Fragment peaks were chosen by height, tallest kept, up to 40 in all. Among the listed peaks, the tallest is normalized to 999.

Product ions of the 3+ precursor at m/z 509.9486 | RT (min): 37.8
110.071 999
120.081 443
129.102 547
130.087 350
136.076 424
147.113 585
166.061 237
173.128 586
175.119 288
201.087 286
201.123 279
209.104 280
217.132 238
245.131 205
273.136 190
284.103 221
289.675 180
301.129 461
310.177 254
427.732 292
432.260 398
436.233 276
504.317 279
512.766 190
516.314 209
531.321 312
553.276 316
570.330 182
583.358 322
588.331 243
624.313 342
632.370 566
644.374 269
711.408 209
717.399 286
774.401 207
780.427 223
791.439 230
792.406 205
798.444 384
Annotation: y1 +K at 147.113, y4 +PFL at 504.317, b2 +HA at 209.104, b9(2+) at 512.766, y1-H2O at 129.102, y1-NH3 at 130.087, imm H at 110.071, imm F at 120.081
Plausible peptides: {"HANTKPFEVPFLK": 0.90}
Chemical formula: C73H110N18O18 | Calculated monoisotopic mass: 1526.8245 Da | Precursor mass error: -0.4 ppm | Bonds covered: 3 of 12 | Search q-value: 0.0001 | Protein: Nudix hydrolase 5 (NUDT5, A0AAA9TPZ1) | Residues: 221-233 | Protein's organism: Bos taurus | Measured neutral mass: 1526.824 Da

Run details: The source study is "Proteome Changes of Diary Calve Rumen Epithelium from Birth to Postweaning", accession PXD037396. Sample: Bos taurus. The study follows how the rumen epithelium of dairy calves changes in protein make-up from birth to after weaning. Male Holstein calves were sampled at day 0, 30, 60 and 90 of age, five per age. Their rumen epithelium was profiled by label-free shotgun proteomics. Conditions of this sample: strain: Holstein; material: rumen epithelium. Protein cleavage by trypsin. Instrument and fragmentation method: Q Exactive HF, HCD.